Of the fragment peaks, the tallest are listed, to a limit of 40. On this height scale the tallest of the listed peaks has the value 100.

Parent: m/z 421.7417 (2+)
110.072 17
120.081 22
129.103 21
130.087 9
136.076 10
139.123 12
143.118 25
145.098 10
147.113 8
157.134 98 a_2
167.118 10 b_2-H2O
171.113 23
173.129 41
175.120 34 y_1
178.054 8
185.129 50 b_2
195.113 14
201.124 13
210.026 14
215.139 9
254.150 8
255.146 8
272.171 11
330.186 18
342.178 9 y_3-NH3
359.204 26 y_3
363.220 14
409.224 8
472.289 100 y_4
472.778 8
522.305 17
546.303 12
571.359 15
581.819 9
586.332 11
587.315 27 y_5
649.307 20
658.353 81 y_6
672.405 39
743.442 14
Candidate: ALADLPSR
Posterior probability: 95%
PTMs: none; Calculated monoisotopic mass: 841.4658 Da; Precursor error: +3.7 ppm; Residues the ladder does not order: A1-L2, P6-S7

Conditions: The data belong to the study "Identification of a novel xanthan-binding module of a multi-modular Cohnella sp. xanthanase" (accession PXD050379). The origin of the sample is Cohnella sp. Recorded for this sample: strain: 56 VKM B-36720; genome: JAZDQE000000000; material: culture supernatant (secretome); extract: in-gel tryptic digest. Proteins were subjected to digestion with trypsin. Measured on Q Exactive HF (HCD).